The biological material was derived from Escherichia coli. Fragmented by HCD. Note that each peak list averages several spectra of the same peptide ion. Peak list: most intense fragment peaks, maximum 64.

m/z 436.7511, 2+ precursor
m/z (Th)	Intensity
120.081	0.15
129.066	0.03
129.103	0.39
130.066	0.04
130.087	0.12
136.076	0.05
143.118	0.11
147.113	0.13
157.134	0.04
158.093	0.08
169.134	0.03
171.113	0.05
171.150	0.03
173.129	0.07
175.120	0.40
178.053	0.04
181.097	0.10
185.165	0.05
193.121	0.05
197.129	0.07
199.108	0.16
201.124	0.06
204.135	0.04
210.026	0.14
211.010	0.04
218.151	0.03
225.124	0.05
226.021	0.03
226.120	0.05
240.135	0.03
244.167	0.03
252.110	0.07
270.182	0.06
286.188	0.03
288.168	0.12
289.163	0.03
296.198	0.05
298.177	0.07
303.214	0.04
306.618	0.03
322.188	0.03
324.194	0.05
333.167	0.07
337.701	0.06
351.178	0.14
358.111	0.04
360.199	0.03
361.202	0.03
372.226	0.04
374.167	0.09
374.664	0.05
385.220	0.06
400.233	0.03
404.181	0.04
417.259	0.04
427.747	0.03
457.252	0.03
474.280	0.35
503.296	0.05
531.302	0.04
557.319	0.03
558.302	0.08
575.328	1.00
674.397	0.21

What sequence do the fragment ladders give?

A precursor at m/z 436.7511 with charge 2+ means a neutral mass of 871.488 Da.

From the C-terminus, the y series, with water plus one proton (19.018) as its origin:
y1 175.120: +156.102 = R
y2 303.214: +128.094 = K
y3 417.259: +114.045 = N
y4 474.280: +57.021 = G
y5 575.328: +101.048 = T
y6 674.397: +99.069 = V
What is left from the last y ion to MH+: 198.10 = maybe P + T; order not shown

b ladder from the N-terminus, baseline proton = 1.007:
b2 199.108: +198.101 = maybe P + T; order not shown
b3 298.177: +99.069 = V

Result: <198.101>VTGNKR, incomplete where a mass is shown.

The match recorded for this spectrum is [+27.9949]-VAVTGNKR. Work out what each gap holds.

[+27.9949]-VA weighs 198.100, for the gap of 198.101.
Peptide mass: 871.488 Da (calculated).

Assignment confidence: very strong
Labelled peaks:
ion	m/z
y5+	575.328
y1+	175.120
y4+	474.280
y6+	674.397
b2+	199.108
y5++	288.168
b2-H2O+	181.097
y5-NH3+	558.302
y1-NH3+	158.093
internal VT-CO	173.129
b3+	298.177
y6++	337.701
a3+	270.182
internal VT	201.124
a2+	171.113
y3+	417.259
y2+	303.214
p-H2O++	427.747
y5-H2O+	557.319
y3-NH3+	400.233
y4-NH3+	457.252
y2-NH3+	286.188